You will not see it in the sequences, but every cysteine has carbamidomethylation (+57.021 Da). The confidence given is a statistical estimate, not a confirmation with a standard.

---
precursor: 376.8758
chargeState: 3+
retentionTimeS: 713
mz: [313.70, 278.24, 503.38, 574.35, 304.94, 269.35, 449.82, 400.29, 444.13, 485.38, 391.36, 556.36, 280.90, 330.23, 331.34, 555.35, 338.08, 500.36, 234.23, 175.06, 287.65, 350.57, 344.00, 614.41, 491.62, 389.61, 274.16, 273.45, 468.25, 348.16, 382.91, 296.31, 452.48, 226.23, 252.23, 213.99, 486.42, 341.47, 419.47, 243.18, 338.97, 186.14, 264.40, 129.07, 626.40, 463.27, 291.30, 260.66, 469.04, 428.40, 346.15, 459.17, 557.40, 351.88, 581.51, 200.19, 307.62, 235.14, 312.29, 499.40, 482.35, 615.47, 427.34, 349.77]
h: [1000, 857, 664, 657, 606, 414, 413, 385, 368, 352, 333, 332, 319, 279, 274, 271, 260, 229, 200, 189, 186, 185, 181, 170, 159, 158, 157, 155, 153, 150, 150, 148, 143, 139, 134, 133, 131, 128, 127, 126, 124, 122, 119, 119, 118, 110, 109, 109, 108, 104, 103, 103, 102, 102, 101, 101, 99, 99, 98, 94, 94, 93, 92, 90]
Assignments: 186.14 = b2; 243.18 = b3; 269.35 = b6-H2O 2+; 274.16 = y2; 278.24 = b6 2+; 313.70 = b7 2+; 330.23 = b4; 351.88 = y6 2+; 400.29 = y7 2+; 427.34 = b5; 428.40 = b9 2+; 444.13 = y8 2+; 503.38 = y4; 555.35 = b6; 574.35 = y5; 626.40 = b7
Matches: {"GKGSPQAQTVR": "confident, 99%"}
PTMs: none | Formula: C46H81N17O16 | Observed mass: 1127.606 Da | Residues the ladder does not order: G1-K2, Q8-T9, V10-R11

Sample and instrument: The study's record names Mus musculus and Rattus norvegicus. Sample details: method: Orbitrap Elite, nanoLC-MS/MS, CID top-10, positive; genotype: Noelin-1 knockout; treatment: affinity purification with anti-Noelin-1 serum. Protein cleavage by trypsin. For these spectra the fragmentation method was CID. Low-resolution MS/MS; allow 0.5 m/z on fragment masses.